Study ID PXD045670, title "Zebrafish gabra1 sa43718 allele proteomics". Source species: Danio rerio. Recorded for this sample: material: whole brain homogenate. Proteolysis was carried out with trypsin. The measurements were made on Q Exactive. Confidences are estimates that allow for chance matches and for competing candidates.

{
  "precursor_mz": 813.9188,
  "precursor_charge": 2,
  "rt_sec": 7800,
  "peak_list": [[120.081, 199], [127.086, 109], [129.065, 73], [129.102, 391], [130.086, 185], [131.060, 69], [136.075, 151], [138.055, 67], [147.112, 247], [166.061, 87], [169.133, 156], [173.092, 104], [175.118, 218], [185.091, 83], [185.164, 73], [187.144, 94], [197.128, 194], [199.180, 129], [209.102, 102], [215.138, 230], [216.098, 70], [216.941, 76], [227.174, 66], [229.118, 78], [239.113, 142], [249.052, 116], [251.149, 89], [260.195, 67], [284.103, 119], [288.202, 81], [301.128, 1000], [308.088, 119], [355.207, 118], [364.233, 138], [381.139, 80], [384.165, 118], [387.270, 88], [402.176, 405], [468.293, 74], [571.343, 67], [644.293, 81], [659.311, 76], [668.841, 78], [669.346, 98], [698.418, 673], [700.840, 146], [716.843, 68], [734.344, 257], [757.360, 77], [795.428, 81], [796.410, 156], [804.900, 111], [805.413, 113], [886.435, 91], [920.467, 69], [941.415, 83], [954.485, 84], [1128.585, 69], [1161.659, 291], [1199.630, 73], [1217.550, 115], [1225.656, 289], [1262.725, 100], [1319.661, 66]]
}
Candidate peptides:
* YHTPVDM[Oxidation]LSVIHAK | 0.90
Modifications: oxidation on M7 | Precursor error: -0.3 ppm | Bond coverage: 5 of 13 | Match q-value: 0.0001 | Source protein: Nebulin isoform X1 (neb, A0AC58GGB3) | Protein positions: 865-878 | Taxon: Danio rerio | Order not shown by the fragments: Y1-H2, P4-V10, H12-A13
Assigned peaks: y(1)-H2O at 129.102; y(1)-NH3 at 130.086; imm(Y) at 136.075; y(1) at 147.112; b(2) at 301.128; y(3) at 355.207; b(3)-H2O at 384.165; b(3) at 402.176; y(4) at 468.293; y(11)-CH4SO at 1161.659; y(11) at 1225.656